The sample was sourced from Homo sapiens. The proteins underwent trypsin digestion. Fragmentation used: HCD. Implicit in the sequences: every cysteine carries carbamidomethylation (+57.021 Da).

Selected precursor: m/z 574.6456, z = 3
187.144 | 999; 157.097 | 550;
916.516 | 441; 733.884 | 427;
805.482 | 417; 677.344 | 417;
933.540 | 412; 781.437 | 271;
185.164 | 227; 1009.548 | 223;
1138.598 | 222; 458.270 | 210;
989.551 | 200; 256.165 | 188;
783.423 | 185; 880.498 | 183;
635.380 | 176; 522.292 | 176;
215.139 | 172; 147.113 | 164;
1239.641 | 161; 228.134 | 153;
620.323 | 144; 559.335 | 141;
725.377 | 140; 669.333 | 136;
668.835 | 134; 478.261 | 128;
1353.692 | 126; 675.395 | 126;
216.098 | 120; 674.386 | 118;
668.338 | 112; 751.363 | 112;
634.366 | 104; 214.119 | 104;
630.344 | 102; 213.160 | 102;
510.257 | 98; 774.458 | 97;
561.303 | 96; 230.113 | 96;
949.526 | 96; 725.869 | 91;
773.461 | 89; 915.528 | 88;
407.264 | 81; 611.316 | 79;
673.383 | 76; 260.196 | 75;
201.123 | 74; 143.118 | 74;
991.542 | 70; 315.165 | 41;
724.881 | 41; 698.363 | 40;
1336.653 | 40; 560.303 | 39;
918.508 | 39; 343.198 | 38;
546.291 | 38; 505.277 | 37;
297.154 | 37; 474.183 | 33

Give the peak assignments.
147.11 is y1, 157.10 is b1, 185.16 is internal-VI-CO, 201.12 is y2-NH3, 213.16 is internal-VI, 216.10 is internal-NT, 228.13 is internal-IN, 256.17 is b2, 474.18 is internal-NTEE, 478.26 is y4, 505.28 is y8 2+, 611.32 is y10-H2O 2+, 620.32 is y10 2+, 634.37 is y5, 668.34 is y11-H2O 2+, 668.84 is y11-NH3 2+, 669.33 is y11-NH3 2+ M+1, 677.34 is y11 2+, 724.88 is y12-H2O 2+, 725.38 is y12-NH3 2+, 733.88 is y12 2+, 781.44 is y6, 783.42 is y13 2+, 880.50 is y7, 991.54 is y8-H2O, 1009.55 is y8, 1138.60 is y9, 1239.64 is y10, 1336.65 is y11-NH3, 1353.69 is y11

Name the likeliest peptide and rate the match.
{"[Carbamyl]-LVINTEEVFRPYAK": "99%"}
Another precursor seems to contribute: TIQGLIDFIK [z=2] - 215.14 is b2, 260.20 is y2, 343.20 is b3, 407.26 is y3, 522.29 is y4, 635.38 is y5, 805.48 is y7, 933.54 is y8